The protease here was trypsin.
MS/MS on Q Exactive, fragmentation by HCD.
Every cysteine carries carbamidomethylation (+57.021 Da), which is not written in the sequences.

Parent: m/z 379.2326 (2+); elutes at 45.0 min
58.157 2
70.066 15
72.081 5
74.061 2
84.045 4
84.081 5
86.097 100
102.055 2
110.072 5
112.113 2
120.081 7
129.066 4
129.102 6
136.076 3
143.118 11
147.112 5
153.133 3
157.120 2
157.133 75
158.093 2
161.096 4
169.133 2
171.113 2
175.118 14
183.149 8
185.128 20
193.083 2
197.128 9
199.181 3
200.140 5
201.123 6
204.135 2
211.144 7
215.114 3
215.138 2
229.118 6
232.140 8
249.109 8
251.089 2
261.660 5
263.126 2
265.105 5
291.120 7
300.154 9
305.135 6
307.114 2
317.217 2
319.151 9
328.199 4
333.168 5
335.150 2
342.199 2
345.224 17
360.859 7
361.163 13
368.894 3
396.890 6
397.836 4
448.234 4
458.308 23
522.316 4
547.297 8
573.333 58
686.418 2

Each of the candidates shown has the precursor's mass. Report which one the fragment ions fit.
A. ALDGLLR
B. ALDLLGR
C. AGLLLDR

B fits best. Tally of matched b and y ions: 6 for A, 8 for B and 3 for C.

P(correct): 99%
Assigned peaks:
175.118 → y1
232.140 → y2
345.224 → y3
458.308 → y4
573.333 → y5
686.418 → y6
185.128 → b2
300.154 → b3
158.093 → y1-NH3
215.114 → y2-NH3
328.199 → y3-NH3
157.133 → a2
143.118 → internal LG-CO
171.113 → internal LG
201.123 → internal LD-CO
229.118 → internal LD
342.199 → internal LDL
86.097 → L/I immonium